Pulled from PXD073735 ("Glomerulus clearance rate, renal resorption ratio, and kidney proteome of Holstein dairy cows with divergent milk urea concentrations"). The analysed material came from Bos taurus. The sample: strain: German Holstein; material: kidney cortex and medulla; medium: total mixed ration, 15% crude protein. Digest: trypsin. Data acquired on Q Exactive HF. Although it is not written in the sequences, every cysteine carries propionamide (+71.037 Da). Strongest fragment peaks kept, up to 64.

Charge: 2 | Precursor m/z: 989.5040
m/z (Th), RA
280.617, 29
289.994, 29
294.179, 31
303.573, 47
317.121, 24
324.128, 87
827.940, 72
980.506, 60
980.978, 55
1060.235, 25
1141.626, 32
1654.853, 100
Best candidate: EGHPVTSEPSRPEPAIFK
How sure: low, 60%
Peak annotations: y2 at 294.179 | b3 at 324.128 | y15++ at 827.940 | precursor-NH3++ at 980.978 | y10 at 1141.626 | y15 at 1654.853